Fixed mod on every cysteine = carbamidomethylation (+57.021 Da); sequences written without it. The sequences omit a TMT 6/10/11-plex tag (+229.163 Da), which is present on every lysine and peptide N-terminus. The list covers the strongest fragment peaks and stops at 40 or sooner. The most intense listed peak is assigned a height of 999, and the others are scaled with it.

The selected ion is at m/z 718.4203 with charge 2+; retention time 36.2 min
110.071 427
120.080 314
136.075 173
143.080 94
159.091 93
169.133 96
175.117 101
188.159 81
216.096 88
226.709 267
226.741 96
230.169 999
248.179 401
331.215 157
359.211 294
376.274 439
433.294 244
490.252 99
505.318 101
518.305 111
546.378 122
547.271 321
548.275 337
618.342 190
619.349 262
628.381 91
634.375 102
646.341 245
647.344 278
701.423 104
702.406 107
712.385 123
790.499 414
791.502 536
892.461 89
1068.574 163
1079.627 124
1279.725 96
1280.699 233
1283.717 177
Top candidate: EMGVPFLGK (secure, 99%)
PTMs: only the fixed ones | Formula: C61[13C]8H112N12[15N]2O16S | Calculated monoisotopic mass: 1434.8311 Da | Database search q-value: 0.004 | From protein: Cytosolic Fe-S cluster assembly factor NBP35 (NBP35, Q8H1Q2) | Neutral mass: 1434.826 Da
Assigned peaks:
110.071 427 unknown
120.080 314 imm(F)
136.075 173 unknown
143.080 94 unknown
159.091 93 unknown
169.133 96 unknown
175.117 101 unknown
188.159 81 unknown
216.096 88 unknown
226.709 267 unknown
226.741 96 unknown
230.169 999 cleaved tag
248.179 401 unknown
331.215 157 a1
359.211 294 b1
376.274 439 y1
433.294 244 y2
490.252 99 b2
505.318 101 unknown
518.305 111 unknown
546.378 122 y3
547.271 321 b3
548.275 337 unknown
618.342 190 a4
619.349 262 unknown
628.381 91 unknown
634.375 102 unknown
646.341 245 b4
647.344 278 unknown
701.423 104 unknown
702.406 107 unknown
712.385 123 unknown
790.499 414 y5
791.502 536 unknown
892.461 89 unknown
1068.574 163 unknown
1079.627 124 unknown
1279.725 96 unknown
1280.699 233 unknown
1283.717 177 unknown

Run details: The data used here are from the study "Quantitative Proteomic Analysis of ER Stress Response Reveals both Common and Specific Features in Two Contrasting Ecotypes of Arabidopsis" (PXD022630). The specimen is from Arabidopsis thaliana. The study compares the proteome response to endoplasmic reticulum stress, induced by tunicamycin, in seedlings of two Arabidopsis ecotypes (Col and Ler) differing in stress sensitivity, with a bzip28 bzip60 double mutant in the Col background as a further control. Untreated and treated seedlings were analysed in three biological replicates using TMT isobaric labelling, so each run holds a mix of conditions. Whole 9-day-old seedlings treated 12 h with 5 µg/mL tunicamycin or untreated; urea lysis, TCA precipitation, trypsin digestion, TMT labelling, high-pH reverse-phase fractionation, nanoLC-MS/MS on Q Exactive Plus. Sample conditions: material: whole seedlings. Enzyme used for proteolysis: trypsin. Note that fragmentation was by HCD.